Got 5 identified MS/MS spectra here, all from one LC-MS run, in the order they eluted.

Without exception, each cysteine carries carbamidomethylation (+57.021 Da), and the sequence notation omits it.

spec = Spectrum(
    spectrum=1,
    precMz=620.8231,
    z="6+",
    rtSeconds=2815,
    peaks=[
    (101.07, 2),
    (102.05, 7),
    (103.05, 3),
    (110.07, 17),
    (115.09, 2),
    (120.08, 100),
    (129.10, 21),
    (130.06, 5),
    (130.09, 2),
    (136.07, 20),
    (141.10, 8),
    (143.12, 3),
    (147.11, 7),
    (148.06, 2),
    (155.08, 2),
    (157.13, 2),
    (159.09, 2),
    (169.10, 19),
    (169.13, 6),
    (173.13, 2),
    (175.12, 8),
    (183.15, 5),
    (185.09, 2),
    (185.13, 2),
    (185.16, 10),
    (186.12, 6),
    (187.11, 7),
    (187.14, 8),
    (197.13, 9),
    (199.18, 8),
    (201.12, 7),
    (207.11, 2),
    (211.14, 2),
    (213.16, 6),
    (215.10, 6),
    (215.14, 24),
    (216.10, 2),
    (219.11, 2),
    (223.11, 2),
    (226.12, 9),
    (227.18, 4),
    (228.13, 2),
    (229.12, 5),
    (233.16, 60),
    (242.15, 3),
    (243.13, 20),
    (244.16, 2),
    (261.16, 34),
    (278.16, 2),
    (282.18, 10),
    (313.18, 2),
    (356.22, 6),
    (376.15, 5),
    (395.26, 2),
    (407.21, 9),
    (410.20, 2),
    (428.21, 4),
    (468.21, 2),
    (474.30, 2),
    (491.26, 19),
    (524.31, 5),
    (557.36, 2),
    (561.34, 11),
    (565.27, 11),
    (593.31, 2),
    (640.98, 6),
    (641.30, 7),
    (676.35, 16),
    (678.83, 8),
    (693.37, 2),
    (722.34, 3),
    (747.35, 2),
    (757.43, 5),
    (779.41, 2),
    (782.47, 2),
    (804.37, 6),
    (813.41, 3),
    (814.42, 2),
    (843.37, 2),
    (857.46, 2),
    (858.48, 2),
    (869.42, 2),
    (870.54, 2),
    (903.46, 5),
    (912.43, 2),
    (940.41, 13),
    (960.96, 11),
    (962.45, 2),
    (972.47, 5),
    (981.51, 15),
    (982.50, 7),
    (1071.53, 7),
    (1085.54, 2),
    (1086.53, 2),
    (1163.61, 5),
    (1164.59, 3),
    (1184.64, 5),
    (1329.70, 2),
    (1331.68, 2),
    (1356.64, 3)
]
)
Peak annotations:
175.12	y1
474.30	y4
561.34	y5
676.35	y6
813.41	y7
407.21	y7(2+)
981.51	y9
491.26	y9(2+)
1356.64	y12
678.83	y12(2+)
747.35	y13(2+)
912.43	y16(2+)
960.96	y17(2+)
640.98	y17(3+)
261.16	b2
1163.61	b10
1331.68	b12
233.16	a2
141.10	int. PA-CO
157.13	int. AI-CO
169.10	int. PA
169.13	int. PV-CO
173.13	int. LS-CO
183.15	int. IP-CO
185.09	int. PS
185.13	int. AI
185.16	int. LV-CO
187.11	int. SV
197.13	int. PV
199.18	int. IL-CO
201.12	int. LS
211.14	int. IP
213.16	int. LV
215.10	int. VD
227.18	int. IL
282.18	int. PAI
313.18	int. PSK
356.22	int. ILE
376.15	int. PYD
395.26	int. PAIL
428.21	int. PSKD
524.31	int. PAILE
565.27	int. PSKDH
102.05	immonium E
110.07	immonium H
120.08	immonium F
136.07	immonium Y
Proposed sequence: FLVDSYNKPVPAILEIPSKDHPYDPAHDSVLSR
Est. probability: 90%
PTMs: none; Theoretical neutral mass: 3718.8995 Da; Precursor mass error: -1.2 ppm; Intensity explained: 68%; Species: Arabidopsis thaliana

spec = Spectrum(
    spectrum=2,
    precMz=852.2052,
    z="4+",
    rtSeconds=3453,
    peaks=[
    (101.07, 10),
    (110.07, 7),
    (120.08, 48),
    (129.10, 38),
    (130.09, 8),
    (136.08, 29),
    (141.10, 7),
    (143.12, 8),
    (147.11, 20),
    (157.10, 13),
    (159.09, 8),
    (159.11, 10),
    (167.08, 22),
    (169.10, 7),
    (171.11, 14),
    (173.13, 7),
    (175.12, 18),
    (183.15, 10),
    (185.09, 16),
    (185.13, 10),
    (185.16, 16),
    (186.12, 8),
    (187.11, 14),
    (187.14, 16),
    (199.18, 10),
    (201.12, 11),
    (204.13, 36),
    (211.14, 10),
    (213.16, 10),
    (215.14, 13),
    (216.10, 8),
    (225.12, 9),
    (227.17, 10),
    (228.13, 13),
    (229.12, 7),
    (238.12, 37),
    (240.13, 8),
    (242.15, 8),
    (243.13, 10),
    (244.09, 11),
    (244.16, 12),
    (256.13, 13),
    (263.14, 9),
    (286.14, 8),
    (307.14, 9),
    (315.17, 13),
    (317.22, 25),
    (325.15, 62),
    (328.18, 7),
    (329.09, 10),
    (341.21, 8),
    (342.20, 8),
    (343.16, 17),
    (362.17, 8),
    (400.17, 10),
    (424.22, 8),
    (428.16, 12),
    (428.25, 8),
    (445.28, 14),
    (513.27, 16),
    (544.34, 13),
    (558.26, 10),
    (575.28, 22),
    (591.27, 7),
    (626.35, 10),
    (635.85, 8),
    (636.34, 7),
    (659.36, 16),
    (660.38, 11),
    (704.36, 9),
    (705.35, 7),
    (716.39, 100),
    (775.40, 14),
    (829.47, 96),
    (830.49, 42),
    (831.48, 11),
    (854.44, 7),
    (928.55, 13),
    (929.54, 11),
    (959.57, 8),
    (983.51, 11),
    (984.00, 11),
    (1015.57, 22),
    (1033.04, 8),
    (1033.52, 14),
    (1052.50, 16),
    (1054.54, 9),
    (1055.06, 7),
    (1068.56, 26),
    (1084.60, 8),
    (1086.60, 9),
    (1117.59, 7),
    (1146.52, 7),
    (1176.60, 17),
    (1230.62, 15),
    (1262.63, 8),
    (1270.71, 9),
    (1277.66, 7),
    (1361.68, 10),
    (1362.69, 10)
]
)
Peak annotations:
147.11	y1
204.13	y2
317.22	y3
159.11	y3(2+)
445.28	y4
544.34	y5
659.36	y6
716.39	y7
829.47	y8
928.55	y9
1015.57	y10
1086.60	y11
1270.71	y13
635.85	y13(2+)
215.14	b2
362.17	b3
575.28	b5
1052.50	b9
1262.63	b11
983.51	b17(2+)
1033.04	b18(2+)
1068.56	b19(2+)
129.10	y1-H2O
130.09	y1-NH3
186.12	y2-H2O
187.11	y2-NH3
428.25	y4-NH3
558.26	b5-NH3
704.36	b6-H2O
1230.62	b23-H2O(2+)
187.14	a2
141.10	int. AP-CO
143.12	int. VA-CO
157.10	int. SP-CO
167.08	int. SP-H2O
169.10	int. AP
171.11	int. VA
183.15	int. PL-CO
185.09	int. SP
185.16	int. LV-CO
211.14	int. PL
213.16	int. LV
228.13	int. VQ
238.12	int. APS-H2O
242.15	int. QI
256.13	int. APS
286.14	int. IGD
343.16	int. DVQ
101.07	immonium Q
120.08	immonium F
Proposed sequence: TLM[Oxidation]NVFDKSPLVDKDVFVAPSASVIGDVQIGK
Est. probability: 99%
PTMs: oxidation on M3; Theoretical neutral mass: 3404.7901 Da; Precursor mass error: +0.5 ppm; Intensity explained: 61%; Species: Arabidopsis thaliana

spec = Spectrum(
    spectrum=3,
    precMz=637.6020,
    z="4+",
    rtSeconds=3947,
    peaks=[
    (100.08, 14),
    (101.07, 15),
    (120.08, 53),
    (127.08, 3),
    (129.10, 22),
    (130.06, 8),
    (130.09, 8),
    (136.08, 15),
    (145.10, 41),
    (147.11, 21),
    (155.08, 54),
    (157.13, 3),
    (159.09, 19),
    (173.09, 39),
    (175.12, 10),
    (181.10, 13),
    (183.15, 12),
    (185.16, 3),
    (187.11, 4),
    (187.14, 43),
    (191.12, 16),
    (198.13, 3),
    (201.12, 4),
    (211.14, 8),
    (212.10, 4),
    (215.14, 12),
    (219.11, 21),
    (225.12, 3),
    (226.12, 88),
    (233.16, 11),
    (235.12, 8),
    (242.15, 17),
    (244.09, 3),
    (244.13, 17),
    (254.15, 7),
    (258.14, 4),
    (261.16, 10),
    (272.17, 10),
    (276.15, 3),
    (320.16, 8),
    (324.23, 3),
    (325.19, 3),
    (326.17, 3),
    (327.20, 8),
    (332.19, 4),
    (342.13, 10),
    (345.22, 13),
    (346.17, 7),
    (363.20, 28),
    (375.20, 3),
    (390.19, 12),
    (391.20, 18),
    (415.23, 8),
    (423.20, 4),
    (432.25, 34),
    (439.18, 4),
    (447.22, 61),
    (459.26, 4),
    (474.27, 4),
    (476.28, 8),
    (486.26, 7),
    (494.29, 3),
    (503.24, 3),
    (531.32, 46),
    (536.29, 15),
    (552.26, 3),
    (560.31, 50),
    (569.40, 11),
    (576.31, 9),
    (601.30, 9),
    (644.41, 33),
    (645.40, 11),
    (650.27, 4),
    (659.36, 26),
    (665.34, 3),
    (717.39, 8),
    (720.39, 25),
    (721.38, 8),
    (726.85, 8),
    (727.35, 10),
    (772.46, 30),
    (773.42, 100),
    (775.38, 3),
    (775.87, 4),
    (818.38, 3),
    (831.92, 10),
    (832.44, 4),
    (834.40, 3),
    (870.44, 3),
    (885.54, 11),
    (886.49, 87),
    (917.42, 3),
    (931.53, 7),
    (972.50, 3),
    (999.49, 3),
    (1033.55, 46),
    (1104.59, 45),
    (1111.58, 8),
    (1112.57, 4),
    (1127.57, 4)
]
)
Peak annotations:
175.12	y1
345.22	y3
432.25	y4
531.32	y5
644.41	y6
772.46	y7
885.54	y8
423.20	b4
212.10	b4(2+)
536.29	b5
1111.58	b10
726.85	b13(2+)
775.38	b14(2+)
831.92	b15(2+)
415.23	y4-NH3
258.14	a3
101.07	immonium Q
727.35	b13(2+) M+1
Proposed sequence: STPHIPEVHIPEDPILQLVSGLR
Est. probability: 99%
PTMs: none; Theoretical neutral mass: 2546.3857 Da; Precursor mass error: -2.7 ppm; Intensity explained: 17%; Species: Arabidopsis thaliana

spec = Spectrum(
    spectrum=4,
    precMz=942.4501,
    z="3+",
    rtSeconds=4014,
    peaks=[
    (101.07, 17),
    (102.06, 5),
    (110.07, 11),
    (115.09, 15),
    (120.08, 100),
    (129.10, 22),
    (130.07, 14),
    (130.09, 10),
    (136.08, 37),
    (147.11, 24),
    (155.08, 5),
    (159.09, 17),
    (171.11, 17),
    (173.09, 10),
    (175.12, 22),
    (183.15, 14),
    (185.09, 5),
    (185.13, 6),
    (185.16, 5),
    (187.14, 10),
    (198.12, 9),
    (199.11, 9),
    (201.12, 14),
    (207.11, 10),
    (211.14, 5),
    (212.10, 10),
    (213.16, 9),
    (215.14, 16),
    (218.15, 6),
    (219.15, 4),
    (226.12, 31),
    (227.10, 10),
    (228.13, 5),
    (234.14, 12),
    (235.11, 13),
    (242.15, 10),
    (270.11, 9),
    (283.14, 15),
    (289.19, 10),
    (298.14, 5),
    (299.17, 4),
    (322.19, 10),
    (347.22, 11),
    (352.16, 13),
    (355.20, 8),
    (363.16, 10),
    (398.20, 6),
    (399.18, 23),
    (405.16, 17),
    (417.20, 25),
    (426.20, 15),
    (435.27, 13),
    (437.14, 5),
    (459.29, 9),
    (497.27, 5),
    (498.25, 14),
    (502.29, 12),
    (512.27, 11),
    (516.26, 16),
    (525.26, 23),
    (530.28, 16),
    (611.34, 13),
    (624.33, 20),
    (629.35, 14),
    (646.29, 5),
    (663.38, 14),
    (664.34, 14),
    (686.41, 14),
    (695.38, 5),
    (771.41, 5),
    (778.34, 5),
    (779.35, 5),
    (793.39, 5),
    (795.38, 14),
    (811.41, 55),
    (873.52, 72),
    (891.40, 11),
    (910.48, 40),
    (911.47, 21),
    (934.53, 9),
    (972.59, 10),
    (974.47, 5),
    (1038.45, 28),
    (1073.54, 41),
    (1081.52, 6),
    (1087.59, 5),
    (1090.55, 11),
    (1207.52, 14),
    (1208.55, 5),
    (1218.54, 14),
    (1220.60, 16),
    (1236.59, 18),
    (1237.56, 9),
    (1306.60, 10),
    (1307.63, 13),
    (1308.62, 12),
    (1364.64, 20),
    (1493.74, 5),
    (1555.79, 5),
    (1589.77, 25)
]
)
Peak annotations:
175.12	y1
322.19	y2
435.27	y3
664.34	y5
811.41	y6
910.48	y7
1073.54	y8
1220.60	y9
1307.63	y10
1364.64	y11
1589.77	y13
795.38	y13(2+)
235.11	b2
363.16	b3
778.34	b6
1038.45	b8
793.39	y6-H2O
1218.54	b10-H2O
207.11	a2
283.14	int. PQG
101.07	immonium Q
110.07	immonium H
120.08	immonium F
136.08	immonium Y
Proposed sequence: FSQMFHLM[Oxidation]PTPQGSFYVFNDIFR
Est. probability: 85%
Other contenders: FSQM[Oxidation]FHLMPTPQGSFYVFNDIFR (10%)
Same sequence; the site is what is uncertain.
PTMs: oxidation on M8; Theoretical neutral mass: 2824.3142 Da; Precursor mass error: +5.1 ppm; Intensity explained: 38%

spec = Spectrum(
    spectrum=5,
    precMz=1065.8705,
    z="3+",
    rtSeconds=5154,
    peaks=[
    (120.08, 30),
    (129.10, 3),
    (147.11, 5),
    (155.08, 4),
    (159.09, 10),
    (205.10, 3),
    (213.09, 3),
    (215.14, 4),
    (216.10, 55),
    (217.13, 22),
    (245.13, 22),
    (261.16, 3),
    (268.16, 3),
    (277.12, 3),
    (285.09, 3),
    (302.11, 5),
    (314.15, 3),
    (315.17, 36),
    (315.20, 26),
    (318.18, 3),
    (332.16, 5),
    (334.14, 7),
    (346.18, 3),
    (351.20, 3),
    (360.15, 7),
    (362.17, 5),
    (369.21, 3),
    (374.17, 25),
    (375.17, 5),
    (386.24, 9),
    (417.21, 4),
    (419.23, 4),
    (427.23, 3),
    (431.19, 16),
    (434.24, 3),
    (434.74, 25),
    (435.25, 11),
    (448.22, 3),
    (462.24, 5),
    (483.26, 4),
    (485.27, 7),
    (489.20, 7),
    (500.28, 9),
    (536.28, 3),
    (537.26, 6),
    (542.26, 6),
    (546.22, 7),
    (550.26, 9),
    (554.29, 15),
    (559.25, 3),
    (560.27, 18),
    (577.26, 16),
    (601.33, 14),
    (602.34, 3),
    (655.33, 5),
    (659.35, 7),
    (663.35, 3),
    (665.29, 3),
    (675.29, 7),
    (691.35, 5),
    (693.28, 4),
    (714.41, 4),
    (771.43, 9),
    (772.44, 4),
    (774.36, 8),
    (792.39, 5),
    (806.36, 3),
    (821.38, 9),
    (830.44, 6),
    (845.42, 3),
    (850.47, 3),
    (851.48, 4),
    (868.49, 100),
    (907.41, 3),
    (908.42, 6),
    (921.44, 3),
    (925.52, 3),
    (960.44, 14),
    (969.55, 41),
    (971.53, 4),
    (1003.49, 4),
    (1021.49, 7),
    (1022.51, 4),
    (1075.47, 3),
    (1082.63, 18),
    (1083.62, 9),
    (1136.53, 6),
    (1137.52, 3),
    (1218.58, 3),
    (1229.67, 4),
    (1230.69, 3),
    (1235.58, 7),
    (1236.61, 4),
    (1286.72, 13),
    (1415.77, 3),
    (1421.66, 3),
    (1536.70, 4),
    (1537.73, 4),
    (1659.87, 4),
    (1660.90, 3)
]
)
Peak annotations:
147.11	y1
315.20	y3
386.24	y4
500.28	y5
601.33	y6
714.41	y7
771.43	y8
868.49	y9
434.74	y9(2+)
969.55	y10
485.27	y10(2+)
1082.63	y11
1229.67	y12
1286.72	y13
1415.77	y14
1659.87	y16
830.44	y16(2+)
216.10	b2
315.17	b3
462.24	b4
577.26	b5
821.38	b7
908.42	b8
1021.49	b9
1136.53	b10
1235.58	b11
1421.66	b12
1536.70	b13
129.10	y1-H2O
369.21	y4-NH3
483.26	y5-NH3
850.47	y9-H2O
851.48	y9-NH3
559.25	b5-H2O
1003.49	b9-H2O
1218.58	b11-NH3
434.24	a4
155.08	int. PG
205.10	int. GF
213.09	int. DP
215.14	int. LT
217.13	int. PF-CO
245.13	int. PF
261.16	int. FL
268.16	int. PGL
277.12	int. FE
302.11	int. WD
314.15	int. PFS-H2O
318.18	int. GFL
332.16	int. PFS
334.14	int. FEG
360.15	int. FDP
362.17	int. VFD
374.17	int. PFE
419.23	int. GFLT
431.19	int. PFEG
489.20	int. DPFE
554.29	int. PGLTNA
560.27	int. PFSLD
691.35	int. PFEGFL
120.08	immonium F
159.09	immonium W
Proposed sequence: TNVFDPFSLDVWDPFEGFLTPGLTNAPAK
Est. probability: 90%
PTMs: none; Theoretical neutral mass: 3194.5601 Da; Precursor mass error: +9.3 ppm; Intensity explained: 80%

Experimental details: Sample from Arabidopsis thaliana. Conditions of this sample: strain: Col-0; material: seedling nuclei; time: 15-day-old seedlings; medium: MS medium with 1% sucrose; extract: nuclear protein extract. Protease for the digest: trypsin. The instrument was Q Exactive Plus.